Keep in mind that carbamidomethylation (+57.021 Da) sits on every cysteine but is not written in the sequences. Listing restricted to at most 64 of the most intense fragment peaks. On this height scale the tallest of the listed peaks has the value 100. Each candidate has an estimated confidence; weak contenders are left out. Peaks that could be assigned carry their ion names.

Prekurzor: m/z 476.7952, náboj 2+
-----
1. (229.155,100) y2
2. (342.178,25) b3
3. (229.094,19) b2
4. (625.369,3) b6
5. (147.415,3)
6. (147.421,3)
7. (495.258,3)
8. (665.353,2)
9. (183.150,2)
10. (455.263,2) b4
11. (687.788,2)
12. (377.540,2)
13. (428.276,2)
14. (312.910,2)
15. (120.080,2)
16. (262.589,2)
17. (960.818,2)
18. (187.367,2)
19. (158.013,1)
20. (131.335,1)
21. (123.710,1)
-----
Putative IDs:
#1 NNLLIGVPI [0.99]
Share of listed intensity explained: 83%
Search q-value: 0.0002
From protein: Glutathione S-transferase C-terminal domain-containing protein homolog (LOC113508878, A0A7E5X3N4)
Species: Trichoplusia ni

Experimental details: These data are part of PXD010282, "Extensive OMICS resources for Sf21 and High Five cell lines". The study covers Spodoptera frugiperda and Trichoplusia ni. Proteolysis: trypsin. Peaks come from MaxQuant's processed lists, in which most multiply charged fragments are given as 1+.